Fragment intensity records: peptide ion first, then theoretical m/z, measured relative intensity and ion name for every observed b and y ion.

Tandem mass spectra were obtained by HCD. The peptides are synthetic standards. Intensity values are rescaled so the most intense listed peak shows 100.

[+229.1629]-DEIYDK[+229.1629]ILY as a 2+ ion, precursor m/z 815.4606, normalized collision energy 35
345.197: 39 "b1";
474.240: 58 "b2";
587.324: 36 "b3";
611.840: 97 "b6^2";
668.382: 100 "b7^2";
724.924: 83 "b8^2";
750.387: 17 "b4";
765.507: 58 "y4";
865.414: 87 "b5";
880.534: 11 "y5";
1043.597: 17 "y6";
1156.682: 11 "y7";
1285.724: 6 "y8"

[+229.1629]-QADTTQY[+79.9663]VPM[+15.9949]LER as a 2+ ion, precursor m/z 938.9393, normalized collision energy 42
175.119: 82 "y1";
304.162: 19 "y2";
358.229: 83 "b1";
417.246: 23 "y3";
429.266: 29 "b2";
544.293: 100 "b3";
645.341: 27 "b4";
746.388: 23 "b5";
874.447: 46 "b6";
1117.476: 15 "b7";
1216.545: 4 "b8"

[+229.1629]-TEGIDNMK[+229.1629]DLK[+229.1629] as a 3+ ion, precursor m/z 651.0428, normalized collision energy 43
331.218: 35 "b1";
376.276: 61 "y1";
460.260: 41 "b2";
481.326: 5 "y4^2";
489.360: 100 "y2";
517.282: 41 "b3";
546.846: 8 "y5^2";
603.868: 27 "y6^2";
604.387: 37 "y3";
630.366: 22 "b4";
661.381: 5 "y7^2";
674.371: 5 "b8^2";
731.884: 25 "b9^2";
745.393: 57 "b5";
810.955: 4 "y10^2";
859.436: 19 "b6";
961.645: 2 "y4";
990.476: 8 "b7"

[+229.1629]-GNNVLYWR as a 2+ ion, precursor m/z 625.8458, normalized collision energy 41
175.119: 74 "y1";
287.192: 8 "b1";
361.198: 12 "y2";
401.235: 16 "b2";
515.278: 100 "b3";
524.262: 11 "y3";
614.346: 74 "b4";
637.346: 8 "y4";
727.430: 50 "b5";
736.414: 7 "y5";
850.457: 5 "y6";
890.493: 11 "b6";
964.500: 3 "y7"

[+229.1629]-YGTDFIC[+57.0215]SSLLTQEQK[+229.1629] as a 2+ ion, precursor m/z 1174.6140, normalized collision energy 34
376.276: 45 "y1";
393.234: 30 "b1";
450.255: 13 "b2";
504.334: 41 "y2";
551.303: 12 "b3";
633.377: 28 "y3";
666.330: 100 "b4";
761.435: 24 "y4";
813.398: 31 "b5";
862.483: 38 "y5";
926.482: 32 "b6";
975.567: 21 "y6";
1086.513: 11 "b7";
1088.651: 8 "y7";
1260.577: 7 "b9";
1262.715: 12 "y9";
1373.661: 9 "b10";
1422.746: 17 "y10";
1486.745: 9 "b11";
1535.830: 4 "y11";
1587.793: 3 "b12";
1682.898: 9 "y12";
1715.851: 2 "b13";
1844.894: 1 "b14";
1955.995: 1 "y15"

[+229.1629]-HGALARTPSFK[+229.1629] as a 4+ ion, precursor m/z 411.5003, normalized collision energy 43
184.118: 100 "b1^2";
212.629: 22 "b2^2";
248.147: 5 "b3^2";
279.175: 6 "b6^3";
304.690: 3 "b4^2";
312.857: 2 "b7^3";
354.218: 3 "y4^2";
367.229: 19 "b1";
376.276: 48 "y1";
418.259: 12 "b6^2";
423.242: 1 "b10^3";
424.251: 28 "b2";
468.782: 3 "b7^2";
482.793: 2 "y6^2";
495.288: 27 "b3";
518.311: 14 "y7^2";
523.344: 18 "y2";
560.825: 2 "b9^2";
574.853: 9 "y8^2";
608.372: 6 "b4";
610.376: 13 "y3";
638.882: 2 "y10^2";
679.409: 3 "b5";
707.429: 13 "y4";
808.477: 3 "y5"

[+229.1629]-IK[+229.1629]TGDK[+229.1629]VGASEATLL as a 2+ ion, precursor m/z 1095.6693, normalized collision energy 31
343.254: 5 "b1";
700.512: 5 "b2";
715.471: 16 "b7^2";
743.982: 8 "b8^2";
779.500: 14 "b9^2";
801.560: 2 "b3";
823.016: 11 "b10^2";
858.581: 2 "b4";
860.472: 2 "y9";
887.538: 45 "b11^2";
923.056: 42 "b12^2";
924.546: 3 "y14^2";
973.580: 100 "b13^2";
1030.122: 49 "b14^2";
1217.730: 17 "y10";
1389.779: 2 "y12";
1429.935: 3 "b7";
1490.826: 2 "y13"

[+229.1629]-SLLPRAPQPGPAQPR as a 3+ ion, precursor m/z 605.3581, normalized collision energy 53
175.119: 28 "y1";
272.172: 28 "y2";
284.664: 2 "y5^2";
317.202: 73 "b1";
398.766: 14 "b5^2";
400.230: 3 "y3";
430.286: 100 "b2";
434.284: 4 "b6^2";
471.267: 4 "y4";
482.811: 2 "b7^2";
543.370: 65 "b3";
546.840: 17 "b8^2";
568.320: 6 "y5";
595.366: 2 "b9^2";
623.877: 6 "b10^2";
625.342: 11 "y6";
636.352: 1 "y12^2";
640.423: 3 "b4";
722.394: 20 "y7";
947.506: 7 "y9";
1018.543: 3 "y10";
1092.673: 2 "b8"

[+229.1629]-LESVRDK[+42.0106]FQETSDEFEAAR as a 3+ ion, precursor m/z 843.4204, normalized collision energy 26
175.119: 32 "y1";
317.193: 36 "y3";
343.254: 10 "b1";
407.753: 12 "b5^2";
465.266: 37 "b6^2";
472.297: 18 "b2";
593.304: 23 "y5";
623.853: 9 "b8^2";
687.883: 14 "b9^2";
722.347: 61 "y6";
752.404: 42 "b10^2";
802.928: 17 "b11^2";
903.957: 100 "b13^2";
924.406: 14 "y8";
968.479: 46 "b14^2";
1025.453: 22 "y9";
1028.982: 15 "y17^2";
1042.013: 10 "b15^2";
1093.503: 23 "y18^2";
1106.534: 36 "b16^2";
1177.571: 22 "b18^2"

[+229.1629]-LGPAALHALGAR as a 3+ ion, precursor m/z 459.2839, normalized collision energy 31
175.119: 10 "y1";
303.178: 14 "y3";
312.682: 72 "y6^2";
343.254: 7 "b1";
369.224: 6 "y7^2";
400.276: 17 "b2";
404.743: 3 "y8^2";
416.262: 43 "y4";
445.276: 28 "b7^2";
480.795: 14 "b8^2";
487.299: 100 "y5";
488.788: 2 "y10^2";
517.299: 5 "y11^2";
537.337: 3 "b9^2";
565.848: 4 "b10^2";
568.366: 37 "b4";
624.358: 57 "y6";
639.403: 95 "b5";
737.442: 8 "y7";
752.487: 76 "b6";
808.479: 3 "y8"

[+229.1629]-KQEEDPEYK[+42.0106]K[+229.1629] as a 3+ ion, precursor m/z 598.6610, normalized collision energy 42
273.694: 9 "y2^2";
355.226: 6 "y3^2";
376.276: 100 "y1";
468.274: 6 "y5^2";
486.324: 31 "b2";
546.381: 57 "y2";
615.366: 16 "b3";
709.445: 38 "y3";
744.409: 13 "b4";
838.487: 14 "y4";
859.436: 31 "b5";
935.540: 10 "y5"

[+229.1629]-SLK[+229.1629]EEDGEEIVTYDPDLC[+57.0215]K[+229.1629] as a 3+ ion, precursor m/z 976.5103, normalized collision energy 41
317.202: 9 "b1";
376.276: 28 "y1";
394.276: 2 "b3^2";
430.286: 6 "b2";
431.239: 2 "y5^2";
458.797: 7 "b4^2";
523.318: 10 "b5^2";
536.306: 34 "y2";
580.832: 60 "b6^2";
609.343: 9 "b7^2";
649.390: 41 "y3";
673.864: 57 "b8^2";
738.385: 100 "b9^2";
764.417: 9 "y4";
787.544: 2 "b3";
794.927: 16 "b10^2";
844.461: 6 "b11^2";
861.470: 59 "y5";
916.587: 2 "b4";
976.497: 9 "y6";
1045.629: 2 "b5";
1139.560: 2 "y7";
1160.656: 8 "b6";
1240.608: 4 "y8";
1475.763: 3 "b9"

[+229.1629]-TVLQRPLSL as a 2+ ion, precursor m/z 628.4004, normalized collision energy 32
132.102: 4 "y1";
219.134: 18 "y2";
331.218: 32 "b1";
332.218: 5 "y3";
413.761: 3 "y7^2";
414.269: 100 "b5^2";
429.271: 29 "y4";
430.286: 34 "b2";
462.795: 3 "b6^2";
519.337: 18 "b7^2";
543.370: 34 "b3";
562.853: 33 "b8^2";
585.372: 7 "y5";
671.429: 20 "b4";
713.430: 11 "y6";
826.515: 17 "y7";
827.530: 17 "b5";
925.583: 25 "y8"